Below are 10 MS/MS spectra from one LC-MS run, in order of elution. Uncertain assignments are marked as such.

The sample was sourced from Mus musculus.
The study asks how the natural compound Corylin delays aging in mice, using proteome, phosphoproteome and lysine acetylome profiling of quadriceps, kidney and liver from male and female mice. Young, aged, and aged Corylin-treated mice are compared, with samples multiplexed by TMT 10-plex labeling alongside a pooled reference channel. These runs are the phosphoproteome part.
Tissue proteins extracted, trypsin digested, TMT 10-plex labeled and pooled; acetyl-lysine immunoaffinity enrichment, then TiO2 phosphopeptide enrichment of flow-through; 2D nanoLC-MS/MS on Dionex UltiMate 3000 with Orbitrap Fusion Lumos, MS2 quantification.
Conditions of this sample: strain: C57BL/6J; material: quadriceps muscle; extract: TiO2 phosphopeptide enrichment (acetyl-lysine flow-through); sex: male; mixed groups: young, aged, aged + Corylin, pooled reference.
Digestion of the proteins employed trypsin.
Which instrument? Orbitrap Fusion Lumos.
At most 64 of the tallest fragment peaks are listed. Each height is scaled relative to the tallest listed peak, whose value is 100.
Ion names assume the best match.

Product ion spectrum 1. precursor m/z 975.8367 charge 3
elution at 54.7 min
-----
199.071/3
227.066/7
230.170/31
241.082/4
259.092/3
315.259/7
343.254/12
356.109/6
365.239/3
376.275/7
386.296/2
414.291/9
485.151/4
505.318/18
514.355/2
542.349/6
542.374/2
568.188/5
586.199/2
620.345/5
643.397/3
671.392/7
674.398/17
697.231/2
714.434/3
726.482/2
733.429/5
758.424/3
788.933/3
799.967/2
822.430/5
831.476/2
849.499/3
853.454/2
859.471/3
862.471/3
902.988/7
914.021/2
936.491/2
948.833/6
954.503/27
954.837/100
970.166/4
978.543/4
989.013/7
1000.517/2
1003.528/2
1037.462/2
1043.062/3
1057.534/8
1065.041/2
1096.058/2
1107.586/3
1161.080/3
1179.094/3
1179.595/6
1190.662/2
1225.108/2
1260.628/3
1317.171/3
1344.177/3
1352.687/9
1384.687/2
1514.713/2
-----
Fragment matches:
* 376.275 = y1
* 505.318 = y2
* 620.345 = y3
* 733.429 = y4
* 862.471 = y5
* 674.398 = y7(2+)
* 788.933 = y9(2+)
* 853.454 = y10(2+)
* 902.988 = y11(2+)
* 343.254 = b1
* 414.291 = b2
* 542.349 = b3
* 671.392 = b4
* 758.424 = b5
* 859.471 = b6
* 1057.534 = b8-CH4SO
* 1514.713 = b12-CH4SO
* 315.259 = a1
* 386.296 = a2
* 514.355 = a3
* 643.397 = a4
* 831.476 = a6
* 954.503 = p-CH4SO(3+)
* 970.166 = p-NH3(3+)
* 230.170 = intact tag
Call: [+229.1629]-LAQESTM[+15.9949]DVENDK[+229.1629]QQ[+0.9840]LDEK[+229.1629]
Confidence: 95%
Theoretical neutral mass: 2924.4893 Da
Intensity explained: 46%
Bond coverage: 15 of 18
Taxon: Mus musculus

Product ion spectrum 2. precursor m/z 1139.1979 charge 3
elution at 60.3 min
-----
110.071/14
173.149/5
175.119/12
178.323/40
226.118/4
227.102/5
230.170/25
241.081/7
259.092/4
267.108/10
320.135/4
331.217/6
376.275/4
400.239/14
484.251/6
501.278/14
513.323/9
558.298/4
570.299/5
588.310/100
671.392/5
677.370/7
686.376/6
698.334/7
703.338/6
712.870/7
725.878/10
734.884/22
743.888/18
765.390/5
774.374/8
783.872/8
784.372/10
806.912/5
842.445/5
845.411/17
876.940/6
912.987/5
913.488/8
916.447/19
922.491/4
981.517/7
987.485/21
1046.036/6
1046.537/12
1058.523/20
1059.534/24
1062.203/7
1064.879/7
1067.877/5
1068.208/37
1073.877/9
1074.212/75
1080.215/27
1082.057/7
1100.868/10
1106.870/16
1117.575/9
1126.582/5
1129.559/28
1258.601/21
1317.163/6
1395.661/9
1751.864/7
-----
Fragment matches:
* 175.119 = y1
* 501.278 = y5
* 588.310 = y6
* 703.338 = y7
* 774.374 = y8
* 845.411 = y9
* 916.447 = y10
* 987.485 = y11
* 1058.523 = y12
* 1129.559 = y13
* 1258.601 = y14
* 1395.661 = y15
* 698.334 = y15(2+)
* 1751.864 = y19
* 331.217 = b1
* 484.251 = y5-NH3
* 570.299 = y6-H2O
* 400.239 = b2-H2O
* 513.323 = b3-H2O
* 671.392 = b5-H3PO4
* 783.872 = b12-H3PO4(2+)
* 226.118 = internal-PAG
* 267.108 = internal-HE
* 110.071 = immonium H
* 230.170 = intact tag
* 784.372 = b12-H3PO4(2+) isotope
* 1059.534 = y12 isotope
Call: [+229.1629]-TSLAS[+79.9663]LRS[+79.9663]EQSN[+0.9840]GSVLHEAAAAAADSPAGTR
Confidence: 60%
Not ruled out: [+229.1629]-TS[+79.9663]LASLRSEQSNGS[+79.9663]VLHEAAAAAADSPAGTR as its M+1 isotope, 10%; [+229.1629]-TS[+79.9663]LASLRS[+79.9663]EQSNGSVLHEAAAAAADSPAGTR as its M+1 isotope, 5%; something unlisted, 25%

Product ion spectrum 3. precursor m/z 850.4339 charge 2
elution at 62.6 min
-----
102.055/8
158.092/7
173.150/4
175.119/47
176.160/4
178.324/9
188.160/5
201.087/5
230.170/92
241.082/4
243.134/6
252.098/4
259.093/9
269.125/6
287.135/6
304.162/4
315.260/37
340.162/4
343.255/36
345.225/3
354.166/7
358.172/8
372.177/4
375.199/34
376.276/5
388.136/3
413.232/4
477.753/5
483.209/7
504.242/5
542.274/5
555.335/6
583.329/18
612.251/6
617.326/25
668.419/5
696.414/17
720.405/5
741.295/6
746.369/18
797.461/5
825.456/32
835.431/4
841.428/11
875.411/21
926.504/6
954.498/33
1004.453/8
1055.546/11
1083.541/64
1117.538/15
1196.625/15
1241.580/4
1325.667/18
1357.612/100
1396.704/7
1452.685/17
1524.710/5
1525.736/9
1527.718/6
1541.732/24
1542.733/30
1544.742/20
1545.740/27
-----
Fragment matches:
* 175.119 = y1
* 304.162 = y2
* 375.199 = y3
* 504.242 = y4
* 617.326 = y5
* 746.369 = y6
* 875.411 = y7
* 1004.453 = y8
* 1117.538 = y9
* 1357.612 = y11
* 343.255 = b1
* 583.329 = b3
* 696.414 = b4
* 825.456 = b5
* 954.498 = b6
* 1083.541 = b7
* 1196.625 = b8
* 1325.667 = b9
* 1396.704 = b10
* 1525.736 = b11
* 158.092 = y1-NH3
* 287.135 = y2-NH3
* 358.172 = y3-NH3
* 315.260 = a1
* 555.335 = a3
* 668.419 = a4
* 797.461 = a5
* 926.504 = a6
* 1055.546 = a7
* 841.428 = p-H2O(2+)
* 201.087 = internal-EA
* 241.082 = internal-E[-18.0106]E
* 243.134 = internal-EL
* 259.093 = internal-EE
* 354.166 = internal-E[-18.0106]EL
* 372.177 = internal-ELE
* 388.136 = internal-EEE
* 483.209 = internal-E[-18.0106]ELE
* 102.055 = immonium E
* 230.170 = intact tag
Call: [+229.1629]-IE[-18.0106]ELEEEIEAER
Confidence: 30%
Not ruled out: [+229.1629]-IE[-18.0106]ELEEELEAER, 30%; [+229.1629]-IEE[-18.0106]LEEEIEAER, 30%

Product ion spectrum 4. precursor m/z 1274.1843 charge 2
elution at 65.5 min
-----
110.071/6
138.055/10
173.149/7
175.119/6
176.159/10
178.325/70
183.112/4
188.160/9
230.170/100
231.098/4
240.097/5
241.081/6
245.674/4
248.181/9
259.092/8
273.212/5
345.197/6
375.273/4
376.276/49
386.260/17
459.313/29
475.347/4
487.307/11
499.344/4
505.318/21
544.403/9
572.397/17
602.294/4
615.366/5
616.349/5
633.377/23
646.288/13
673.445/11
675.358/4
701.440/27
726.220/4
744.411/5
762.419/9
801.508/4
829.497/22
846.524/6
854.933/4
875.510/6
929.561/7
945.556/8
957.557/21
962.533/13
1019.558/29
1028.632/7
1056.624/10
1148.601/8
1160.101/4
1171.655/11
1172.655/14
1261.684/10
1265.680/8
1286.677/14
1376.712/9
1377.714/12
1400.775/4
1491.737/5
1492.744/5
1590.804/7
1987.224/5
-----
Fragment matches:
* 376.276 = y1
* 505.318 = y2
* 633.377 = y3
* 762.419 = y4
* 875.510 = y5
* 962.533 = y6
* 1019.558 = y7
* 1148.601 = y8
* 1261.684 = y9
* 1376.712 = y10
* 1491.737 = y11
* 1590.804 = y12
* 459.313 = b2
* 572.397 = b3
* 701.440 = b4
* 829.497 = b5
* 957.557 = b6
* 1056.624 = b7
* 1171.655 = b8
* 1286.677 = b9
* 487.307 = y2-H2O
* 615.366 = y3-H2O
* 616.349 = y3-NH3
* 744.411 = y4-H2O
* 544.403 = a3
* 673.445 = a4
* 801.508 = a5
* 929.561 = a6
* 1028.632 = a7
* 230.170 = intact tag
* 1172.655 = b8 isotope
* 1377.714 = y10 isotope
* 1492.744 = y11 isotope
Call: TK[+229.1629]LEQQVDDLEGSLEQEK[+229.1629]
Confidence: 99%
Theoretical neutral mass: 2546.3481 Da
Intensity explained: 67%
Bond coverage: 16 of 17

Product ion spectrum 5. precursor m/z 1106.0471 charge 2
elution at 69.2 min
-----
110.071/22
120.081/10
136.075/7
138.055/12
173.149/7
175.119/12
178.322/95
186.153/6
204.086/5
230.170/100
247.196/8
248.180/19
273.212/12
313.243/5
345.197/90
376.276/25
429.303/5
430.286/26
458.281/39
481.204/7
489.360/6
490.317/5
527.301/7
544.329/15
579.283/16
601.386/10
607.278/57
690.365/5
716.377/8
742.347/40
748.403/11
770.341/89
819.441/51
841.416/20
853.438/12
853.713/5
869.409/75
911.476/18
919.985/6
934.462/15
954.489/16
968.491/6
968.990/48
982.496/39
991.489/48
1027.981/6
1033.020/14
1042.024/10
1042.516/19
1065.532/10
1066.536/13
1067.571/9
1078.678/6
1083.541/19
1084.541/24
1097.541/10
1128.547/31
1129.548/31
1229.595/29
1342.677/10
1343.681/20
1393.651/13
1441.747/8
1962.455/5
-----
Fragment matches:
* 748.403 = y4
* 819.441 = y5
* 934.462 = y6
* 991.489 = y7
* 1128.547 = y8
* 1229.595 = y9
* 1342.677 = y10
* 1441.747 = y11
* 345.197 = b1
* 458.281 = b2
* 607.278 = b3
* 770.341 = b4
* 869.409 = b5
* 982.496 = b6
* 1083.541 = b7
* 968.491 = b13(2+)
* 1065.532 = b7-H2O
* 430.286 = a2
* 579.283 = a3
* 742.347 = a4
* 841.416 = a5
* 1097.541 = p-NH3(2+)
* 429.303 = internal-AK[+229.1629]
* 544.329 = internal-DAK[+229.1629]
* 110.071 = immonium H
* 136.075 = immonium Y
* 230.170 = intact tag
* 1084.541 = b7 isotope
* 1129.548 = y8 isotope
Call: [+229.1629]-N[+0.9840]IC[+45.9877]YVITHGDAK[+229.1629]DQE
Confidence: 99%
Theoretical neutral mass: 2210.0753 Da
Intensity explained: 66%
Bond coverage: 12 of 14

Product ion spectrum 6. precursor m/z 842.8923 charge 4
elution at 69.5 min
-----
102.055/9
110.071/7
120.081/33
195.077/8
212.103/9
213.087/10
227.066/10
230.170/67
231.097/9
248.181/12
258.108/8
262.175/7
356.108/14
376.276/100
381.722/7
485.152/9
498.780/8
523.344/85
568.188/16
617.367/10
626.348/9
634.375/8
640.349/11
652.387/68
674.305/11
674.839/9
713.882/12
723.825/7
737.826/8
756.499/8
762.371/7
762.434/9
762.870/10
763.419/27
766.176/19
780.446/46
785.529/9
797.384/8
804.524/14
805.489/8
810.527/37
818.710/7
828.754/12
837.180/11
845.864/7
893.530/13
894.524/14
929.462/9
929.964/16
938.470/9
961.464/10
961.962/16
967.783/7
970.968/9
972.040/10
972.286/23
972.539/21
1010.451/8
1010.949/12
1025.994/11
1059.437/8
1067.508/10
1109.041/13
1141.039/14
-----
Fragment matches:
* 376.276 = y1
* 523.344 = y2
* 262.175 = y2(2+)
* 652.387 = y3
* 780.446 = y4
* 893.530 = y5
* 737.826 = b11(2+)
* 1059.437 = b16(2+)
* 634.375 = y3-H2O
* 762.434 = y4-H2O
* 763.419 = y4-NH3
* 381.722 = y4-H2O(2+)
* 938.470 = y13-H2O(2+)
* 498.780 = b8-H3PO4(2+)
* 762.371 = b12-H3PO4(2+)
* 845.864 = b13-H2O(2+)
* 1010.451 = b16-H3PO4(2+)
* 258.108 = internal-QE
* 102.055 = immonium E
* 120.081 = immonium F
* 230.170 = intact tag
* 762.870 = b12-H3PO4(2+) isotope
* 1010.949 = b16-H3PO4(2+) isotope
Call: [+229.1629]-RRAGAEGS[+79.9663]S[+79.9663]NVFSM[+15.9949]FDQTQIQEFK[+229.1629] as its M+1 isotope
Confidence: 85%
Not ruled out: something unlisted, 15%
Theoretical neutral mass: 3366.5511 Da
Intensity explained: 54%
Bond coverage: 7 of 23
Taxon: Mus musculus

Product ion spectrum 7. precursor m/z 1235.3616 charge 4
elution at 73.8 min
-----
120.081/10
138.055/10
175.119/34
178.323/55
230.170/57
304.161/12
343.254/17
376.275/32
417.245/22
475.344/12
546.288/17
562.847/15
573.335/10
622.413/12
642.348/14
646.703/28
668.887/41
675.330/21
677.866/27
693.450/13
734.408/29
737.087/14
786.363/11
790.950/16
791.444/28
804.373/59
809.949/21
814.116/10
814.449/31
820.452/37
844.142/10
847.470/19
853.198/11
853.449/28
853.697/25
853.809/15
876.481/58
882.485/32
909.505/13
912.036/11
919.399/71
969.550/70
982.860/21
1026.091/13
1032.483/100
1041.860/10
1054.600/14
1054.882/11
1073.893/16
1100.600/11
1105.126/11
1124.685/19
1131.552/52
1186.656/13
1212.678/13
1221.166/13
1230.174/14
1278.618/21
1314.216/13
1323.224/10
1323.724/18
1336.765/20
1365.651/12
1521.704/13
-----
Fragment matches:
* 175.119 = y1
* 304.161 = y2
* 417.245 = y3
* 546.288 = y4
* 675.330 = y5
* 804.373 = y6
* 919.399 = y7
* 1032.483 = y8
* 1131.552 = y9
* 1278.618 = y10
* 1365.651 = y11
* 343.254 = b1
* 1124.685 = b5
* 562.847 = b5(2+)
* 1336.765 = b7
* 668.887 = b7(2+)
* 912.036 = b9(2+)
* 969.550 = b10(2+)
* 646.703 = b10(3+)
* 1026.091 = b11(2+)
* 1054.600 = b12(2+)
* 1105.126 = b13(2+)
* 737.087 = b13(3+)
* 1186.656 = b14(2+)
* 791.444 = b14(3+)
* 1230.174 = b15(2+)
* 820.452 = b15(3+)
* 1323.224 = b17(2+)
* 882.485 = b17(3+)
* 982.860 = b20(3+)
* 1054.882 = b22(3+)
* 1073.893 = b23(3+)
* 786.363 = y6-H2O
* 1521.704 = y13-H3PO4
* 1221.166 = b15-H2O(2+)
* 1314.216 = b17-H2O(2+)
* 120.081 = immonium F
* 230.170 = intact tag
* 1323.724 = b17(2+) isotope
Call: [+229.1629]-LYFK[+229.1629]NPDK[+229.1629]EDLGTYSVSVSDTDGVSS[+79.9663]SFVLDEEELER as its M+1 isotope
Confidence: 50%
Not ruled out: [+229.1629]-LYFK[+229.1629]NPDK[+229.1629]EDLGTYSVSVSDTDGVS[+79.9663]SSFVLDEEELER as its M+1 isotope, 25%; something unlisted, 25%

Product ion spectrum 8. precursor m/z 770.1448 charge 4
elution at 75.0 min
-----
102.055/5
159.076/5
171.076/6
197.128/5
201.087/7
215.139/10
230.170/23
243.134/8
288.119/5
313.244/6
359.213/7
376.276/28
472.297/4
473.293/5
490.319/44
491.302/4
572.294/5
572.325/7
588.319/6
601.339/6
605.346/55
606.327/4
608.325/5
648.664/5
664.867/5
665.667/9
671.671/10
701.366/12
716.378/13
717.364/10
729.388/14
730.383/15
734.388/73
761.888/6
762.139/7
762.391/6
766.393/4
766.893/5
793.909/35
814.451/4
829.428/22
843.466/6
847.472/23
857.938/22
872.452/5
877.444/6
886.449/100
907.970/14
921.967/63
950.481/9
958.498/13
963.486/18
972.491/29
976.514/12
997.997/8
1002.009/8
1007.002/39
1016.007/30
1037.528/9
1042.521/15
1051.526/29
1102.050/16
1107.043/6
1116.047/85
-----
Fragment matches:
* 376.276 = y1
* 490.319 = y2
* 766.393 = y4
* 359.213 = b1
* 472.297 = b2
* 601.339 = b3
* 730.383 = b4
* 843.466 = b5
* 608.325 = b8(2+)
* 664.867 = b9(2+)
* 729.388 = b10(2+)
* 793.909 = b11(2+)
* 829.428 = b12(2+)
* 857.938 = b13(2+)
* 886.449 = b14(2+)
* 921.967 = b15(2+)
* 972.491 = b16(2+)
* 1016.007 = b17(2+)
* 1051.526 = b18(2+)
* 1107.043 = b19(2+)
* 473.293 = y2-NH3
* 877.444 = b14-H2O(2+)
* 963.486 = b16-H2O(2+)
* 1007.002 = b17-H2O(2+)
* 1042.521 = b18-H2O(2+)
* 159.076 = internal-SA
* 201.087 = internal-EA
* 215.139 = internal-LE-CO
* 243.134 = internal-LE
* 102.055 = immonium E
* 230.170 = intact tag
Call: [+229.1629]-ELEEISERLEEAGGATSAQ[-17.0265]VEM[+15.9949]NK[+229.1629]
Confidence: 75%
Not ruled out: something unlisted, 25%

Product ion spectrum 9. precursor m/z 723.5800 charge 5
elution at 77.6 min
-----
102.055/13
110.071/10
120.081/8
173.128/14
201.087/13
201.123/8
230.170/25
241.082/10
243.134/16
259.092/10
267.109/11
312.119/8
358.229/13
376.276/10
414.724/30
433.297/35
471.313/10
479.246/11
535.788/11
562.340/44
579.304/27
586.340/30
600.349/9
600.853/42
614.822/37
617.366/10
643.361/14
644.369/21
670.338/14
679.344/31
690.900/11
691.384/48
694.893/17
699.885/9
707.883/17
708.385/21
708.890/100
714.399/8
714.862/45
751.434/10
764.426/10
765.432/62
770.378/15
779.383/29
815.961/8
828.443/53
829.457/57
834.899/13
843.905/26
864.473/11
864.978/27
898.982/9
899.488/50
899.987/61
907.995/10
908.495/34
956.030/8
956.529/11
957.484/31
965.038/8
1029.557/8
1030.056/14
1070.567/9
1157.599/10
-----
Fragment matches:
* 376.276 = y1
* 433.297 = y2
* 562.340 = y3
* 691.384 = y4
* 828.443 = y5
* 414.724 = y5(2+)
* 957.484 = y6
* 479.246 = y6(2+)
* 1070.567 = y7
* 535.788 = y7(2+)
* 1157.599 = y8
* 579.304 = y8(2+)
* 614.822 = y9(2+)
* 679.344 = y10(2+)
* 714.862 = y11(2+)
* 779.383 = y12(2+)
* 843.905 = y13(2+)
* 358.229 = b1
* 471.313 = b2
* 600.349 = b3
* 907.995 = b12(2+)
* 670.338 = y10-H2O(2+)
* 770.378 = y12-H2O(2+)
* 834.899 = y13-H2O(2+)
* 899.488 = b12-NH3(2+)
* 956.030 = b13-NH3(2+)
* 173.128 = internal-SL-CO
* 201.087 = internal-Q[+0.9840]A
* 201.123 = internal-SL
* 241.082 = internal-EE-H2O
* 243.134 = internal-IE
* 259.092 = internal-EE
* 267.109 = internal-EH
* 102.055 = immonium E
* 110.071 = immonium H
* 230.170 = intact tag
* 899.987 = b12-NH3(2+) isotope
* 956.529 = b13-NH3(2+) isotope
Call: [+229.1629]-QIEQEK[+229.1629]SELQ[+0.9840]AALEEAEASLEHEEGK[+229.1629]
Confidence: 35%
Not ruled out: [+229.1629]-QIEQEK[+229.1629]SELQAALEEAEASLEHEEGK[+229.1629] as its M+1 isotope, 30%; [+229.1629]-QIEQ[+0.9840]EK[+229.1629]SELQAALEEAEASLEHEEGK[+229.1629], 25%
Taxon: Mus musculus

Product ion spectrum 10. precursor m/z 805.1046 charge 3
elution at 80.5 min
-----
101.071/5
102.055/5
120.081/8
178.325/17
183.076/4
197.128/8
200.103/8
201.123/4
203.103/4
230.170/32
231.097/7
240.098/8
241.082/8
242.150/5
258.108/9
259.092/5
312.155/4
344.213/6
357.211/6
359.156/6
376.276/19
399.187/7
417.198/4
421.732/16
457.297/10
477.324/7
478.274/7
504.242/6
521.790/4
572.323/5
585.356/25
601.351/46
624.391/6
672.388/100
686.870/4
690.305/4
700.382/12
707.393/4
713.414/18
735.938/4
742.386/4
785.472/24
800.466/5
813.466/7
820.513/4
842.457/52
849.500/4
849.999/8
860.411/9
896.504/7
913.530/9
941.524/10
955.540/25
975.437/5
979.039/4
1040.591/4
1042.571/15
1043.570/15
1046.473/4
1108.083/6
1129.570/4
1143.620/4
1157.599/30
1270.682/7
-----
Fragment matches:
* 376.276 = y1
* 601.351 = y4
* 672.388 = y5
* 785.472 = y6
* 913.530 = y7
* 521.790 = y8(2+)
* 1143.620 = y9
* 344.213 = b1
* 457.297 = b2
* 585.356 = b3
* 713.414 = b4
* 842.457 = b5
* 955.540 = b6
* 1042.571 = b7
* 1157.599 = b8
* 1270.682 = b9
* 896.504 = y7-NH3
* 183.076 = internal-AE[-18.0106]
* 201.123 = internal-IS
* 203.103 = internal-TE-CO
* 231.097 = internal-TE
* 240.098 = internal-AE[-18.0106]G
* 242.150 = internal-LQ
* 258.108 = internal-QE
* 359.156 = internal-TEQ
* 417.198 = internal-SDLT
* 101.071 = immonium Q
* 102.055 = immonium E
* 230.170 = intact tag
* 1043.570 = b7 isotope
Call: [+229.1629]-NLQQEISDLTEQIAE[-18.0106]GGK[+229.1629]
Confidence: 85%
Not ruled out: something unlisted, 15%
Theoretical neutral mass: 2412.2902 Da
Intensity explained: 69%
Bond coverage: 15 of 17